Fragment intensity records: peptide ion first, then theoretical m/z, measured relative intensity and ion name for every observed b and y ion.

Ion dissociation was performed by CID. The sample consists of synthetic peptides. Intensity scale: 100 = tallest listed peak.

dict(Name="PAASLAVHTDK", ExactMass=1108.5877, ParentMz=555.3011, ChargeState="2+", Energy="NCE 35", data=[(169.0972,14,"b_2"),(240.1343,29,"b_3"),(327.1663,29,"b_4"),(363.1874,36,"y_3"),(435.7376,7,"y_8++"),(440.2504,21,"b_5"),(471.2562,36,"y_9++"),(482.2484,43,"b_10++"),(500.2463,64,"y_4"),(506.7747,57,"y_10++"),(511.2875,64,"b_6"),(599.3148,50,"y_5"),(610.3559,29,"b_7"),(670.3519,100,"y_6"),(747.4148,29,"b_8"),(783.4359,43,"y_7"),(870.4680,57,"y_8"),(941.5051,93,"y_9"),(963.4894,50,"b_10"),(1012.5422,21,"y_10")])

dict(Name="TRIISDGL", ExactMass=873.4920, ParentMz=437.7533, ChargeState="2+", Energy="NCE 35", data=[(132.1019,4,"y_1"),(189.1234,15,"y_2"),(242.6657,2,"b_4++"),(258.1561,12,"b_2"),(286.1818,6,"b_5++"),(304.1503,7,"y_3"),(371.2401,8,"b_3"),(372.2060,7,"b_7++"),(391.1823,52,"y_4"),(484.3242,100,"b_4"),(504.2664,4,"y_5"),(571.3562,20,"b_5"),(617.3505,13,"y_6"),(686.3832,21,"b_6"),(743.4046,29,"b_7")])

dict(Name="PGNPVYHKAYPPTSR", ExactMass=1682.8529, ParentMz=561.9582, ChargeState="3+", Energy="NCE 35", data=[(175.1190,8,"y_1"),(230.6293,1,"y_4++"),(262.1510,3,"y_2"),(269.1244,24,"b_3"),(279.1557,18,"y_5++"),(363.1987,4,"y_3"),(366.1772,5,"b_4"),(383.1876,5,"b_7++"),(396.2060,3,"y_7++"),(447.2350,32,"b_8++"),(460.2514,39,"y_4"),(465.2456,5,"b_5"),(482.7536,47,"b_9++"),(528.7829,28,"y_9++"),(557.3042,45,"y_5"),(610.3146,14,"y_10++"),(612.8116,8,"b_11++"),(628.3090,5,"b_6"),(659.8488,14,"y_11++"),(661.3380,4,"b_12++"),(708.3751,100,"y_12++"),(711.8619,7,"b_13++"),(720.3675,43,"y_6"),(755.3779,8,"b_14++"),(765.3679,46,"b_7"),(791.4046,38,"y_7"),(793.9073,30,"y_14++"),(893.4628,3,"b_8"),(919.4996,7,"y_8"),(964.4999,4,"b_9"),(1056.5585,1,"y_9"),(1127.5632,8,"b_10")])